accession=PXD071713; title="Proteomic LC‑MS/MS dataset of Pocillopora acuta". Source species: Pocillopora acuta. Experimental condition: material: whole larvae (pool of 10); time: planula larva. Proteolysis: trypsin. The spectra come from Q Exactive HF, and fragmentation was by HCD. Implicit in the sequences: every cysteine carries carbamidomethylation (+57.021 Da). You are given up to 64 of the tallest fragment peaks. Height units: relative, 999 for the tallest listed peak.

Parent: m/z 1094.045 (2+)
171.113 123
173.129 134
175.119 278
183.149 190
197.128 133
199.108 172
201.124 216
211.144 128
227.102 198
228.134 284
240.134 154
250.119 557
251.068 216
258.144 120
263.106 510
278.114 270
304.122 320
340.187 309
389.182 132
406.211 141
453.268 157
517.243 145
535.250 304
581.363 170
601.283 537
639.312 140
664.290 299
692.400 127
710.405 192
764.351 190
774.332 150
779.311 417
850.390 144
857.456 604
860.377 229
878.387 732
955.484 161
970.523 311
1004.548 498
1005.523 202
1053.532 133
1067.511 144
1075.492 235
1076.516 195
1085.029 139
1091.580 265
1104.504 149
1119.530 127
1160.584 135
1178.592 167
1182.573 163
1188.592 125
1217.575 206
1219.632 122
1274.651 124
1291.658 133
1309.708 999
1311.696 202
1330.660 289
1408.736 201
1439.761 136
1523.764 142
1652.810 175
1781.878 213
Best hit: NYKEEDVPEILKEFFSSI - 99%
Mods: none
Elemental formula: C101H151N21O33
Share of listed intensity explained: 55%
Cleavages seen: 9 of 17
From protein: Putative 2'-deoxynucleoside 5'-phosphate N-hydrolase 1 (pdam_00015751, A0A3M6T6Z8)
Precursor neutral mass: 2186.075 Da
Marked peaks: {"y7": 857.456, "y8": 970.523, "y11": 1309.708, "y14": 1652.810, "y15": 1781.878, "y16++": 955.484, "b2": 278.114, "b3": 406.211, "b4": 535.250, "b5": 664.290, "b6": 779.311, "b7": 878.387, "b9": 1104.504, "b10": 1217.575, "b11": 1330.660, "y2-H2O": 201.124, "b3-NH3": 389.182, "b4-H2O": 517.243, "b7-H2O": 860.377, "a2": 250.119, "a7": 850.390, "precursor-H2O++": 1085.029, "internal VP": 197.128, "internal PE-CO": 199.108, "internal PE": 227.102, "internal KE-H2O": 240.134, "internal KE": 258.144, "internal PEI": 340.187, "internal PEIL": 453.268, "internal PEILK": 581.363, "internal PEILKE": 710.405}